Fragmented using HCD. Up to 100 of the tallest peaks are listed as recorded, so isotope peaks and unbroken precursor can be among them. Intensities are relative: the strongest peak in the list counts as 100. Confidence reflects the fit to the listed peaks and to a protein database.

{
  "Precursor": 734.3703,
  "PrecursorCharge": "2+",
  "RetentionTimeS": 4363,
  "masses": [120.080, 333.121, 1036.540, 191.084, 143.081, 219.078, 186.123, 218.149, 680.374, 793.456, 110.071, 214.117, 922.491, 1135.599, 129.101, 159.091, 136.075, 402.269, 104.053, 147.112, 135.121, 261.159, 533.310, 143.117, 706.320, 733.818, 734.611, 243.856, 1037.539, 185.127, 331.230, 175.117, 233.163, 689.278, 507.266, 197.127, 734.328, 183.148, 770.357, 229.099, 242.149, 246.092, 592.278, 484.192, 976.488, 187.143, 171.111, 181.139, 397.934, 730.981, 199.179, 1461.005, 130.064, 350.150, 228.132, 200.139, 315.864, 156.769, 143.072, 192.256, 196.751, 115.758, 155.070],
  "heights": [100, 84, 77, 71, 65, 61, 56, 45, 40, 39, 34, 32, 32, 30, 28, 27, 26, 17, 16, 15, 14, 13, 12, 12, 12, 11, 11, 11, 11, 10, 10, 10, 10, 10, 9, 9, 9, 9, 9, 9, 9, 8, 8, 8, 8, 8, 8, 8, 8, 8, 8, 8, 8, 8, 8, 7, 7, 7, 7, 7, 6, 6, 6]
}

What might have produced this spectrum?
AM[+15.9949]NVNEIFMAIAK
Est. probability: 0.99

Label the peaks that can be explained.
147.112 = y1, 218.149 = y2, 331.230 = y3, 402.269 = y4, 533.310 = y5, 680.374 = y6, 793.456 = y7, 922.491 = y8, 1036.540 = y9, 1135.599 = y10, 219.078 = b2, 333.121 = b3, 129.101 = y1-H2O, 200.139 = y2-H2O, 770.357 = b7-H2O, 191.084 = a2, 185.127 = AI internal, 186.123 = NV-CO internal, 214.117 = NV internal, 233.163 = IF-CO internal, 261.159 = IF internal, 350.150 = FMA internal, 104.053 = M immonium, 120.080 = F immonium, 1037.539 = y9 isotope